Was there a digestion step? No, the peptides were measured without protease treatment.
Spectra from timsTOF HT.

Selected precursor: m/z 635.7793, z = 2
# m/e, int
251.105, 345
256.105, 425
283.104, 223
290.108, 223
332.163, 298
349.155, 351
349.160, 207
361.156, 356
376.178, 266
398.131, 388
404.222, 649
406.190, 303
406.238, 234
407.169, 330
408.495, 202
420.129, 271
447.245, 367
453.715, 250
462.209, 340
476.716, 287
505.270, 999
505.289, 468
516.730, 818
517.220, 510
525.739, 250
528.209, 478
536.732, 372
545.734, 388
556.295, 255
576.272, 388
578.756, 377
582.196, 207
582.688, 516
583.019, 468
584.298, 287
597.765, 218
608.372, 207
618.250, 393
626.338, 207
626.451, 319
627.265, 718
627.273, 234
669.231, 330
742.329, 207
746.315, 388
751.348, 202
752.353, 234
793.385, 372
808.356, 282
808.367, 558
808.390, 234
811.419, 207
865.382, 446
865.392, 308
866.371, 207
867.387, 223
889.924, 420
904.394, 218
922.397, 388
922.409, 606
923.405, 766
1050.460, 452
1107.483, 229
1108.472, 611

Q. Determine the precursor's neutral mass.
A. Taking the proton mass 1.00728 off the m/z and then multiplying by 2 gives 1269.544 Da.

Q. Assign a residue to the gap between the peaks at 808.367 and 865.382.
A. The two peaks differ by 57.015; this matches glycine (G), residue mass 57.021.

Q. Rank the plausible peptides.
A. YGQGGGDMTQTR
Match confidence: 99%

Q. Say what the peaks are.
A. 349.16 b3 | 361.16 int MTQ | 376.18 y6++ | 404.22 y3 | 505.27 y4 | 516.73 y10-H2O++ | 517.22 y10-NH3++ | 525.74 y10++ | 545.73 y11-NH3++ | 627.27 p-NH3++ | 751.35 y6 | 808.37 y7 | 865.38 y8 | 904.39 y9-H2O | 922.41 y9 | 1050.46 y10 | 1107.48 y11